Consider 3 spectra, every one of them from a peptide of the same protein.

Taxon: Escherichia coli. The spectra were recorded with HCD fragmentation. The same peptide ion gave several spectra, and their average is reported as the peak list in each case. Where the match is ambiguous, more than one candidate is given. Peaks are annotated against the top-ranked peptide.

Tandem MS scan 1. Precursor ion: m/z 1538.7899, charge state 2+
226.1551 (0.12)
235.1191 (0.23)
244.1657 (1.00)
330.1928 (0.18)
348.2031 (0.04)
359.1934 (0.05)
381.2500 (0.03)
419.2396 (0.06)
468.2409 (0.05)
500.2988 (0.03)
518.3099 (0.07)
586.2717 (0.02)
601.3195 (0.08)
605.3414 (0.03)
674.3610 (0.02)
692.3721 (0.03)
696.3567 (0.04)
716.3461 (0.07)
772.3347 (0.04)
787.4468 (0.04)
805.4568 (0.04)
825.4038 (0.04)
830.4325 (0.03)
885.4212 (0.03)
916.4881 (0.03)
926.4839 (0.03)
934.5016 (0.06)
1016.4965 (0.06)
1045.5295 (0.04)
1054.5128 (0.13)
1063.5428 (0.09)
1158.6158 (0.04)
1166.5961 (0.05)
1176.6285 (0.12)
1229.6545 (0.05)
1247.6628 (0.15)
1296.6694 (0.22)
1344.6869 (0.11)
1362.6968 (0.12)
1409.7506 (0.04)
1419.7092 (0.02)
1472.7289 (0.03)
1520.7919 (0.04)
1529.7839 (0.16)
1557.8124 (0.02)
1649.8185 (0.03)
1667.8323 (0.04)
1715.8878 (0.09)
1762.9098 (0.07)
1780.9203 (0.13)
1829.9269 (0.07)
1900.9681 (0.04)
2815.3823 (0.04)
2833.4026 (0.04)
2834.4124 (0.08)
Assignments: 244.1657 -> y2, 235.1191 -> b2, 1296.6694 -> y12, 330.1928 -> b3-H2O, 1529.7839 -> precursor-H2O(2+), 1247.6628 -> b12, 1780.9203 -> b17, 1362.6968 -> b13, 1176.6285 -> b11, 226.1551 -> y2-H2O, 1344.6869 -> b13-H2O, 1063.5428 -> b10, 2834.4124 -> b27 iso1, 601.3195 -> y5, 518.3099 -> b5, 1762.9098 -> b17-H2O, 716.3461 -> y6, 1829.9269 -> y17, 934.5016 -> b9, 419.2396 -> b4, 359.1934 -> y3, 468.2409 -> int(PAIGE), 1229.6545 -> b12-H2O, 1409.7506 -> y13, 1900.9681 -> y18, 1158.6158 -> b11-H2O, 1045.5295 -> b10-H2O, 825.4038 -> b16-H2O(2+), 805.4568 -> b8, 2833.4026 -> b27, 787.4468 -> b8-H2O, 2815.3823 -> b27-H2O, 348.2031 -> b3, 1667.8323 -> b16, 500.2988 -> b5-H2O, 916.4881 -> b9-H2O, 1649.8185 -> b16-H2O, 381.2500 -> int(PLAV), 605.3414 -> b6, 692.3721 -> b7, 674.3610 -> b7-H2O, 1419.7092 -> b14
Best match: HPLAVSSLEELAN(+0.98)GTFLPAIGEIDELDPK
Est. probability: 99%

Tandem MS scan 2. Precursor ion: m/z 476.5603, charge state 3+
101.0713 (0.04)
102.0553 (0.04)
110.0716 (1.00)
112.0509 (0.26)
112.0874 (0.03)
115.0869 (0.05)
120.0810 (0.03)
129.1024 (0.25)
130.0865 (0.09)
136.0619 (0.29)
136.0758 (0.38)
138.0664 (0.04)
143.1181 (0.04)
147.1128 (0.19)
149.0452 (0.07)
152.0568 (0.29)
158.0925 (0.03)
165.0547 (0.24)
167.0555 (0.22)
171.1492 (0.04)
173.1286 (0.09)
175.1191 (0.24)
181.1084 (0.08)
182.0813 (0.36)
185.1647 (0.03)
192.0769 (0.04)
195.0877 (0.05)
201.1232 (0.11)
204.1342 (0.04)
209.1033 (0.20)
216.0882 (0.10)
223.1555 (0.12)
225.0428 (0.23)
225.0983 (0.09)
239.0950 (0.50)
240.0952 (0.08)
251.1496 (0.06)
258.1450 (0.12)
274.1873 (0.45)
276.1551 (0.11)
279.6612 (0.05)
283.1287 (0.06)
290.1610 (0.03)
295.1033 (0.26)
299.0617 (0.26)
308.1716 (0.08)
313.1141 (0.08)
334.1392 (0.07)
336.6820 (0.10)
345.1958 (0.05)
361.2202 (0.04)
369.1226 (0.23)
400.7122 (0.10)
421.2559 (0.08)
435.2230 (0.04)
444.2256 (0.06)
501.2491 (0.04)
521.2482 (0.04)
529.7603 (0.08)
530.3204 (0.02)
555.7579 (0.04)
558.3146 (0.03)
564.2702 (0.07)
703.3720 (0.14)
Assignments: 110.0716 -> imm(H), 136.0758 -> imm(Y), 182.0813 -> y1, 209.1033 -> b2, 400.7122 -> b7(2+), 336.6820 -> b6(2+), 421.2559 -> b4, 308.1716 -> b3, 529.7603 -> b10(2+), 181.1084 -> a2, 564.2702 -> b11-H2O(2+), 444.2256 -> b8(2+), 283.1287 -> y2, 279.6612 -> b5(2+), 101.0713 -> imm(Q), 501.2491 -> b9(2+), 435.2230 -> b8-H2O(2+), 521.2482 -> b10-NH3(2+), 558.3146 -> b5, 290.1610 -> b3-H2O, 530.3204 -> a5
Best match: HAVIHNQSNGSTY
Est. probability: 99%

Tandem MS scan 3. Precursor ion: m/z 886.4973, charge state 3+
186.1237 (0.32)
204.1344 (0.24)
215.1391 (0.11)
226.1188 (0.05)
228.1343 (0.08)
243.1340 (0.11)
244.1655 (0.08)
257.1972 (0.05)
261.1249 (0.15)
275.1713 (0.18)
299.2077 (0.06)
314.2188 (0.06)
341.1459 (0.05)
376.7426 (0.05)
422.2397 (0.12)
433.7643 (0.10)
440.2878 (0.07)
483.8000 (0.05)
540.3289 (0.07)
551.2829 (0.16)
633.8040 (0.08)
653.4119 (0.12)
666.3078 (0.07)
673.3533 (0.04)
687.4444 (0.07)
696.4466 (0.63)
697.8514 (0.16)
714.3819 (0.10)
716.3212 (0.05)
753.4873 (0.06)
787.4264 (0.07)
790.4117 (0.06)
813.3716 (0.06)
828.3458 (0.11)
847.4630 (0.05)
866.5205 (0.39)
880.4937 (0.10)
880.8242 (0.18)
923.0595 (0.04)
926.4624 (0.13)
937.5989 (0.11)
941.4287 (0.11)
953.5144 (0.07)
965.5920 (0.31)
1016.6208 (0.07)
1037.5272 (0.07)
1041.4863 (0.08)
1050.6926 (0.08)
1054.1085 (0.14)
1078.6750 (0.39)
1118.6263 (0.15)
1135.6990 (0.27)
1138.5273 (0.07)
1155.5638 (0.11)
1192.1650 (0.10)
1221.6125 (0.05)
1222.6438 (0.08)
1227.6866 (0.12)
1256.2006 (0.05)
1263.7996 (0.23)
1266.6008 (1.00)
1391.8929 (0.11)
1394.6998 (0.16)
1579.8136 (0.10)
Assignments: 1266.6008 -> y11, 696.4466 -> b13(2+), 866.5205 -> b8, 1078.6750 -> b10, 186.1237 -> y2-H2O, 965.5920 -> b9, 1135.6990 -> b11, 204.1344 -> y2, 1263.7996 -> b12, 275.1713 -> y3, 880.8242 -> precursor-NH3(3+), 1394.6998 -> y12, 551.2829 -> y5, 697.8514 -> y12(2+), 1118.6263 -> b20(2+), 1054.1085 -> b19(2+), 926.4624 -> y8, 653.4119 -> b6, 1227.6866 -> b22(2+), 422.2397 -> y4, 937.5989 -> a9, 1391.8929 -> b13, 880.4937 -> precursor-H2O(3+), 433.7643 -> b8(2+), 1192.1650 -> b21(2+), 1579.8136 -> y14, 633.8040 -> y11(2+), 1050.6926 -> a10, 228.1343 -> int(LN), 1041.4863 -> y9, 687.4444 -> b13-H2O(2+), 540.3289 -> b5, 953.5144 -> y17(2+), 666.3078 -> y6, 440.2878 -> int(LNVL), 813.3716 -> y7, 790.4117 -> y14(2+), 299.2077 -> int(LGK), 314.2188 -> int(GKK), 716.3212 -> int(PQDLFD), 257.1972 -> int(KK), 226.1188 -> int(PQ), 1256.2006 -> b23(2+), 341.1459 -> int(PQD), 376.7426 -> b7(2+), 923.0595 -> b17(2+)
Best match: GRLNVLVNVLGKKPQDLFDEFAGK
Est. probability: 99%

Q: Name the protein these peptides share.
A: 2-oxoglutarate dehydrogenase E1 component (sucA, P0AFG3).

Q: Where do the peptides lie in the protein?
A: GRLNVLVNVLGKKPQDLFDEFAGK (262-285), HAVIHNQSNGSTY (627-639), HPLAVSSLEELANGTFLPAIGEIDELDPK (784-812).

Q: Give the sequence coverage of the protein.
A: 7% of the protein: 66 of 933 residues.